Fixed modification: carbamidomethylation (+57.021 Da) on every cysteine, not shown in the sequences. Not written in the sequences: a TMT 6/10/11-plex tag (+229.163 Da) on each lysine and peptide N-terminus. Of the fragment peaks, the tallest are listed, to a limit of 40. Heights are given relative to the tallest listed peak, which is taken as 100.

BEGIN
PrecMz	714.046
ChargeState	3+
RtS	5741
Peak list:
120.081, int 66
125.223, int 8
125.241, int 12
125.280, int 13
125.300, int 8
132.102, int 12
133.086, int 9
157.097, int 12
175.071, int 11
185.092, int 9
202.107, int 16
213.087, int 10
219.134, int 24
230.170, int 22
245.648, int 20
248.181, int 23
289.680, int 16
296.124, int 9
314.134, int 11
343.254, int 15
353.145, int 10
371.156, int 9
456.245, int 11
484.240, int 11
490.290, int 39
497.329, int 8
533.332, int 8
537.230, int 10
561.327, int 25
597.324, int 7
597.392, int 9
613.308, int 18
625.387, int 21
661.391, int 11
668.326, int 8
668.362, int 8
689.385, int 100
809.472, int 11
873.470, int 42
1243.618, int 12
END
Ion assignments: 120.081 (F immonium), 132.102 (y1), 157.097 (internal PS-CO), 175.071 (internal SS), 185.092 (internal PS), 213.087 (internal PD), 219.134 (y2), 230.170 (cleaved tag), 296.124 (internal PDT-H2O), 314.134 (internal PDT), 343.254 (b1), 371.156 (internal PDTG), 484.240 (internal PDTGL), 490.290 (b2), 497.329 (b3-CH4SO), 533.332 (a3), 561.327 (b3), 597.324 (internal PDTGLL), 625.387 (b4-CH4SO), 661.391 (a4), 689.385 (b4), 809.472 (b6-CH4SO), 873.470 (b6), 1243.618 (b10)
Candidate sequences:
1. LM(+15.99)AQPSPDTGLLAFFSSL	probable, 90%
PTMs: oxidation on M2
Matched intensity: 72%
Bond coverage: 8 of 17
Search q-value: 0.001
Measured neutral mass: 2139.116 Da
Residues the ladder does not order: P5-S6, P7-G10, L11-S16

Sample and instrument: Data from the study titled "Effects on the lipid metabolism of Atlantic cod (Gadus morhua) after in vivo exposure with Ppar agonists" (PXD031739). Species sampled: Gadus morhua. Experimental condition: material: liver. Digestion enzyme: trypsin. Which instrument and fragmentation? Q Exactive and HCD.